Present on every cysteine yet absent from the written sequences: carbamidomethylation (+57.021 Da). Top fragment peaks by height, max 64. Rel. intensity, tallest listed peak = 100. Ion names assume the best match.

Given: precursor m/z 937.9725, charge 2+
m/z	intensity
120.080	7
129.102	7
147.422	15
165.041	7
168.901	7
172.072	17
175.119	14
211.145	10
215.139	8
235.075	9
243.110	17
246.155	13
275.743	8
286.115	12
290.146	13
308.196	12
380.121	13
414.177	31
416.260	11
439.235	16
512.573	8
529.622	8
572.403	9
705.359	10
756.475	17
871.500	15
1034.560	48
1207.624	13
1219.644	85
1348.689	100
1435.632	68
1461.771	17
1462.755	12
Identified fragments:
| m/z | ion |
|---|---|
| 172.072 | b(1) |
| 175.119 | y(1) |
| 243.110 | internal NQ |
| 246.155 | y(2) |
| 286.115 | b(2) |
| 414.177 | b(3) |
| 416.260 | y(4) |
| 756.475 | y(7) |
| 871.500 | y(8) |
| 1034.560 | y(9) |
| 1219.644 | y(11) |
| 1348.689 | y(12) |
| 1461.771 | y(13) |
Assignment: [Carbamyl]-QNQIEGQYDNLLGLAR
Confidence in the match: 90%
Modified residues: carbamylation on the N-terminus; Calculated mass: 1873.9282 Da; Error: +1.2 ppm; Share of listed intensity explained: 60%; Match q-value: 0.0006; Source protein: Spectrin alpha chain isoform X1 (LOC113494614, A0A7E5VKL6); Position in protein: 1049-1064; Organism: Trichoplusia ni; Stretches of unproven order: G6-Q7, N10-L12, G13-L14

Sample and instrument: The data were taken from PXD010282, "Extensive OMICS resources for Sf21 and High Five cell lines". The study covers Spodoptera frugiperda and Trichoplusia ni. The sample: strain: High Five; material: cells; extract: tryptic peptides, high pH reversed-phase prefractionated; method: MaxQuant Andromeda peak list, HCD FTMS. Protease for the digest: trypsin. Where isotope peaks gave a fragment's charge, it was converted to its singly charged m/z.